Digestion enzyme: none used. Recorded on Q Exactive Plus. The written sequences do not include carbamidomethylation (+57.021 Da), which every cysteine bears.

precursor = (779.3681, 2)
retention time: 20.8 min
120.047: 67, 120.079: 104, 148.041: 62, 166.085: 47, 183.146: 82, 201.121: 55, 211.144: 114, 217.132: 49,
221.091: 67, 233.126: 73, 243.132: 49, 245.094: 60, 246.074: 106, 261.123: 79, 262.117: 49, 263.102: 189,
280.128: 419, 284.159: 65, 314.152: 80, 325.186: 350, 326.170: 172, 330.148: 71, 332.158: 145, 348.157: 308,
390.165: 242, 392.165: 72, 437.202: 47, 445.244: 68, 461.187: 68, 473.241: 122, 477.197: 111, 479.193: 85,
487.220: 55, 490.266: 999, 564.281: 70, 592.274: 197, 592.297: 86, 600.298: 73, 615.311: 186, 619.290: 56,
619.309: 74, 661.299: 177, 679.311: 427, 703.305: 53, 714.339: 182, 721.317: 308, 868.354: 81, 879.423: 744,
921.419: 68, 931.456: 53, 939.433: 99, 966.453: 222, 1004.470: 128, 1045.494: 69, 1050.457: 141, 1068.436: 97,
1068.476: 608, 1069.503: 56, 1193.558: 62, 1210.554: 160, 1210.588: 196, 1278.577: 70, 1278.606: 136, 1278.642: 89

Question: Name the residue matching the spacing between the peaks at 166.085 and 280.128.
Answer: A gap of 114.043 fits asparagine (N), residue mass 114.043.

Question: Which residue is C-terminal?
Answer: Phenylalanine (F).

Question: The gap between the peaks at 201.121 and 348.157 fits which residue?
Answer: Spacing 147.036 -> methionine (M) with oxidation, residue mass 147.035.

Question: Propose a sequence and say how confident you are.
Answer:
* SLM[Oxidation]PFSPYEPLNF: 99%

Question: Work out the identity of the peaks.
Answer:
m/z 166.085: y1 +F
m/z 280.128: y2 +N
m/z 490.266: y4 +PL
m/z 619.309: y5 +E
m/z 879.423: y7 +PY
m/z 966.453: y8 +S
m/z 1210.588: y10 +PF
m/z 201.121: b2 +SL
m/z 348.157: b3 +M[Oxidation]
m/z 592.274: b5 +PF
m/z 679.311: b6 +S
m/z 939.433: b8 +PY
m/z 1068.476: b9 +E
m/z 1278.606: b11 +PL
m/z 262.117: y2-H2O
m/z 263.102: y2-NH3
m/z 473.241: y4-NH3
m/z 1193.558: y10-NH3
m/z 284.159: b3-CH4SO
m/z 330.148: b3-H2O
m/z 615.311: b6-CH4SO
m/z 661.299: b6-H2O
m/z 921.419: b8-H2O
m/z 1004.470: b9-CH4SO
m/z 1050.457: b9-H2O
m/z 564.281: a5
m/z 211.144: internal PL
m/z 233.126: internal PY-CO
m/z 245.094: internal M[Oxidation]P
m/z 261.123: internal PY
m/z 314.152: internal PFS-H2O
m/z 325.186: internal PLN
m/z 332.158: internal PFS
m/z 390.165: internal PYE
m/z 392.165: internal M[Oxidation]PF
m/z 477.197: internal SPYE
m/z 479.193: internal M[Oxidation]PFS
m/z 487.220: internal PYEP
m/z 600.298: internal PYEPL
m/z 721.317: internal PFSPYE
m/z 120.079: imm(F)

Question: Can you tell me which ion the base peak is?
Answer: At m/z 490.266 the ion is y4, which denotes the last 4 residues (PLNF), charge 1+.

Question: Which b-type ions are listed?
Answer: b2, b3, b5, b6, b8, b9 and b11.

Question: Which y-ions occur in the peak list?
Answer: y1, y2, y4, y5, y7, y8 and y10.